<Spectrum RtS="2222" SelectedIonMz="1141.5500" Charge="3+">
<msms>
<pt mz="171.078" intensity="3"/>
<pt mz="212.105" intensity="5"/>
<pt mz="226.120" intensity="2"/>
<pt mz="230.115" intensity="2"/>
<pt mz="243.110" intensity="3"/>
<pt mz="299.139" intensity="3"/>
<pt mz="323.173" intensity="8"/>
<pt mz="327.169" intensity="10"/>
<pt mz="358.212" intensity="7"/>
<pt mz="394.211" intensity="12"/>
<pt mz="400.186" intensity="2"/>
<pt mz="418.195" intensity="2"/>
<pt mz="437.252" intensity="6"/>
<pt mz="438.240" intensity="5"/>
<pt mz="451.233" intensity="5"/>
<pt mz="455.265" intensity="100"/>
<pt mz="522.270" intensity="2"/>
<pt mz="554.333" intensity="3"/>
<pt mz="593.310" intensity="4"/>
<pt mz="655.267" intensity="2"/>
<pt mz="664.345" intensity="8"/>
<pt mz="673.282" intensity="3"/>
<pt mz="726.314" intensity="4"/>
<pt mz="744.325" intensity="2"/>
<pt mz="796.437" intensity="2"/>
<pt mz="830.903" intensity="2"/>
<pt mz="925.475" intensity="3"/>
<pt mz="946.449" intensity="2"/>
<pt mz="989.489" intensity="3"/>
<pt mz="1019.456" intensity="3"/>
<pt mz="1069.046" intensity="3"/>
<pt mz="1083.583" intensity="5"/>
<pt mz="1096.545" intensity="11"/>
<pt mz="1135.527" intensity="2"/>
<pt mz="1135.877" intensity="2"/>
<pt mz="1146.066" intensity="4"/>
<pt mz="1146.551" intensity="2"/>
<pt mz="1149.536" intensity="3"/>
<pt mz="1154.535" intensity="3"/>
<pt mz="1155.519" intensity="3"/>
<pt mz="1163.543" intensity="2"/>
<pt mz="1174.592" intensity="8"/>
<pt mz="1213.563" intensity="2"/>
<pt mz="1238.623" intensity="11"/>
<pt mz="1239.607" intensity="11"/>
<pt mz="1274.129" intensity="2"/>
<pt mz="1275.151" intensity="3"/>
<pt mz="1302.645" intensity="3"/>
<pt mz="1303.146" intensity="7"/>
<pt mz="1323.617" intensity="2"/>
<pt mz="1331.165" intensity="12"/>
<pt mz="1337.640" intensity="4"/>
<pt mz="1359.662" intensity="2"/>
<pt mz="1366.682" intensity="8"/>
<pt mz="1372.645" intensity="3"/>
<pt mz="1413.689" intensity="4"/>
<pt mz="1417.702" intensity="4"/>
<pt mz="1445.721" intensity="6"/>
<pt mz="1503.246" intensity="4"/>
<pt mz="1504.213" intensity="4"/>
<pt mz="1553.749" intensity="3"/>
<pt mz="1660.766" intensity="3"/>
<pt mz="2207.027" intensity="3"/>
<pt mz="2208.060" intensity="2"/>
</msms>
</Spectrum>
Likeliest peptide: STQTN[+0.9840]GTAGGAGAGVGGTGAGLQHSQDSSLNQVPPNK (strong, 90%)
Chemical formula: C138H224N46O56
Monoisotopic mass: 3421.6094 Da
Precursor error: +5.5 ppm
Intensity explained: 67%
Source protein: Cyclin-dependent kinase 19 (CDK19, Q9BWU1)
Protein's organism: Homo sapiens
Measured neutral mass: 3421.628 Da
Fragment assignments:
y(3) 358.21
y(4) 455.27
y(5) 554.33
y(7) 796.44
y(10) 1083.58
y(13) 1413.69
y(22)(2+) 1096.55
y(23)(2+) 1146.07
y(24)(2+) 1174.59
y(26)(2+) 1238.62
y(27)(2+) 1274.13
y(28)(2+) 1302.65
y(29)(2+) 1331.17
y(30)(2+) 1366.68
y(32)(2+) 1445.72
y(33)(2+) 1503.25
y(34)(2+) 1553.75
b(4) 418.20
y(4)-H2O 437.25
y(4)-NH3 438.24
y(15)-H2O(2+) 830.90
b(2)-H2O 171.08
b(3)-H2O 299.14
b(4)-H2O 400.19
b(7)-H2O 673.28
b(8)-H2O 744.33
b(15)-H2O 1213.56
b(26)-H2O 2207.03
parent-NH3(3+) 1135.88
int(PN) 212.11
int(TQ) 230.12
int(NQ) 243.11
y(28)(2+)+i 1303.15

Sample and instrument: This one is from Homo sapiens. Method used for fragmentation: HCD.